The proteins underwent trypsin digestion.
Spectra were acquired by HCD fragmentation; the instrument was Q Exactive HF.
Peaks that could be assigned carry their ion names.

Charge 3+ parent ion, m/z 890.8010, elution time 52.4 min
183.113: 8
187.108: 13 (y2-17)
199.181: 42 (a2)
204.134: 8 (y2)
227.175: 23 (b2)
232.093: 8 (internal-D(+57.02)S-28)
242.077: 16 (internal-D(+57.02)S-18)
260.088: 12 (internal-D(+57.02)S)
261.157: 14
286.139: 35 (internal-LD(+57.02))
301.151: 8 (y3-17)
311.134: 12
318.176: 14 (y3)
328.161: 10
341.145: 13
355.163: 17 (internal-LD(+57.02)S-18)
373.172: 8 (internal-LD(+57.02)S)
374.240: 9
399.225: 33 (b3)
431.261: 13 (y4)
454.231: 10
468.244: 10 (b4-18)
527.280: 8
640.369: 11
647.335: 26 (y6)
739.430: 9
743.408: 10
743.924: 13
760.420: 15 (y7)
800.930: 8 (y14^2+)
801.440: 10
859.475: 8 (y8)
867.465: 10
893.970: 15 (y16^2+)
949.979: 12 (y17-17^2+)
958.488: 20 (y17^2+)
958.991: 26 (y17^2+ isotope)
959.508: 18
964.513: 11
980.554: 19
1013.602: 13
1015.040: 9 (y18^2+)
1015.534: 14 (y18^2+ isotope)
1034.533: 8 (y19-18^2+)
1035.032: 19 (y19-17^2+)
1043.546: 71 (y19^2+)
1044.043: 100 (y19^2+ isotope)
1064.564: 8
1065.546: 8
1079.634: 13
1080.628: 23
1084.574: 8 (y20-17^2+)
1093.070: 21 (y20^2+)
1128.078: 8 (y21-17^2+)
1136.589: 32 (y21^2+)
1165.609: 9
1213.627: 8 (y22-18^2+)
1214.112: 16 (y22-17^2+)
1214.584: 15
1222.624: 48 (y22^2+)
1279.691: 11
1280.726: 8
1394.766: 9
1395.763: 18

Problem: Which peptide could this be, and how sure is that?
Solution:
  ILD(+57.02)SVGIEADDDRLNKVISELNGK (confidence 0.90)

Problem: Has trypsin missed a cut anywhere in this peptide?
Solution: Yes: after R13 and K16 (2 in all).

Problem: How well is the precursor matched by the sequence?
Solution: Calc. m/z 890.8030, error -2.3 ppm.

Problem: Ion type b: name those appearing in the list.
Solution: b2 and b3.

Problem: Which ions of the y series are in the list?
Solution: y2, y3, y4, y6, y7, y8, y14, y16, y17, y18, y19, y20, y21 and y22.